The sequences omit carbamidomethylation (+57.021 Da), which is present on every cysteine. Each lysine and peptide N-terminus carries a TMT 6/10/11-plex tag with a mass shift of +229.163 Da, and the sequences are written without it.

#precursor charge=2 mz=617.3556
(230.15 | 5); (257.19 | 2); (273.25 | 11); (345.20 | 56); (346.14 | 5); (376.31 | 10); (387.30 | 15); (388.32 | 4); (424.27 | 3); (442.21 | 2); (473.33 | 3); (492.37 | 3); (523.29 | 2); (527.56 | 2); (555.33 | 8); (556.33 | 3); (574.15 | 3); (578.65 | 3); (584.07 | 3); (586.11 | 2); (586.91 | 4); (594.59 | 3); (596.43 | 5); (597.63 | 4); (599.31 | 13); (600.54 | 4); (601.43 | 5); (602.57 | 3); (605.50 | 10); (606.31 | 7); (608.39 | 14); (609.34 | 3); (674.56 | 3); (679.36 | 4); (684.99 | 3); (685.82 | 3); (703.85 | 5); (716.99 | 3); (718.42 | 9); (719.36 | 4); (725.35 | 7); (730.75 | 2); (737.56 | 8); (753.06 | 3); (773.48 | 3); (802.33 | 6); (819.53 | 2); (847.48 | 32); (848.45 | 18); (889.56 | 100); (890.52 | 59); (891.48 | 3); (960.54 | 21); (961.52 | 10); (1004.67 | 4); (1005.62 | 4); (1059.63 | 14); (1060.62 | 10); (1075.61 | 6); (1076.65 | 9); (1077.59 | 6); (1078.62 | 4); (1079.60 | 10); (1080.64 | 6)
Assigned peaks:
257.19  y2-NH3
345.20  b1
387.30  y3
388.32  y3 M+1
424.27  b2-H2O
442.21  b2
555.33  b3
556.33  b3 M+1
608.39  prec-H2O++
679.36  y5
718.42  b4
719.36  b4 M+1
847.48  b5
848.45  b5 M+1
889.56  y7
890.52  y7 M+1
960.54  b6
961.52  b6 M+1
1059.63  b7
1060.62  b7 M+1
Ranking: {"DPLYEIVR": 0.99}
Mods: only the fixed ones | Chemical formula: C54[13C]4H93N12[15N]O16 | Calculated mass: 1232.6968 Da | Error: -0.1 ppm | Share of listed intensity explained: 65% | Bond coverage: 7 of 7 | Species: Homo sapiens | Precursor neutral mass: 1232.697 Da | Order not fixed by the main ion series: none

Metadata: Sampled organism(s): Homo sapiens. Enzyme used for proteolysis: trypsin. These are CID spectra acquired on Orbitrap Fusion. The fragment scans are low resolution (about ±0.5 m/z).